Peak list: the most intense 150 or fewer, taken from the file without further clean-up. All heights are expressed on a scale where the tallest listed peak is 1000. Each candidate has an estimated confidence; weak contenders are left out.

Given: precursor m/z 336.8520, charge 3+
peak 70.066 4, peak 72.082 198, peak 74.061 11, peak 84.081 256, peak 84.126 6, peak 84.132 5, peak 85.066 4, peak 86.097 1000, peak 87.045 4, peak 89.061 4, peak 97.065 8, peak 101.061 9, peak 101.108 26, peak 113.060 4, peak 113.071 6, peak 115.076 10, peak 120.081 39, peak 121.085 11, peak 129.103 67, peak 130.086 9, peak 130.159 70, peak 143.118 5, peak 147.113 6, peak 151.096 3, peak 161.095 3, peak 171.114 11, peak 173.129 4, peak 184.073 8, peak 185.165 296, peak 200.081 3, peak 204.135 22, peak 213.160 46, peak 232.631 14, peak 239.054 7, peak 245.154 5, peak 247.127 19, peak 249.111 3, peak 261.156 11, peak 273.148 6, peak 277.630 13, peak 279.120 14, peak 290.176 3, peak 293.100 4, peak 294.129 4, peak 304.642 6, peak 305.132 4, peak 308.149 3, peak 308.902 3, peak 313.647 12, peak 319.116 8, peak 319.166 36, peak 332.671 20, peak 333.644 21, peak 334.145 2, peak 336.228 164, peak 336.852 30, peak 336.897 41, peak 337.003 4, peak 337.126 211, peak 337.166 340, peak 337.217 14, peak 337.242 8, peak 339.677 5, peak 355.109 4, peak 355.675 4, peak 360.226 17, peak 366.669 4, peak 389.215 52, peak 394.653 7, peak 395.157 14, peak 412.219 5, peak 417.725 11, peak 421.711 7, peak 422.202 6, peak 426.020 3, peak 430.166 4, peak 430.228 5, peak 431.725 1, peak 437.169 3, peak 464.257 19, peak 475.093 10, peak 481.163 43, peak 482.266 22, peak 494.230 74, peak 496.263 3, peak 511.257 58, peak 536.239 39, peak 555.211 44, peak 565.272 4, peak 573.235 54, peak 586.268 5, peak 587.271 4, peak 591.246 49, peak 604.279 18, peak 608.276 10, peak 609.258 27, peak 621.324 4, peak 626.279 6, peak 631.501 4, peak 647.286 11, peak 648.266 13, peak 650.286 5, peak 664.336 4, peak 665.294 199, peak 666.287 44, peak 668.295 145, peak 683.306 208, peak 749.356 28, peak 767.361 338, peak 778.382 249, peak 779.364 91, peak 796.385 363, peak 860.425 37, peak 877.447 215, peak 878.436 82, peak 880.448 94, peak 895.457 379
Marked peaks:
y1 +K: 147.113
y1(2+): 74.061
y3(2+) +GP: 151.096
y4 +Y: 464.257
y4(2+): 232.631
y7 +TSD: 767.361
y8 +L: 880.448
b5(2+): 273.148
b8(2+) +YGP: 431.725
y1-H2O: 129.103
y1-NH3: 130.086
y7-H2O: 749.356
a1: 101.108
precursor(3+): 336.852
immonium P: 70.066
immonium K-NH3: 84.081
immonium L/I: 86.097
First choice: KLTSDYGPK, 80%
Neutral mass: 1007.534 Da

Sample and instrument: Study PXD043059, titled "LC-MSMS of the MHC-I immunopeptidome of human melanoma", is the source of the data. Derived from Homo sapiens. Sample details: extract: MHC class I immunoprecipitated peptides. No protease was used to prepare these peptides. The data come from orbitrap.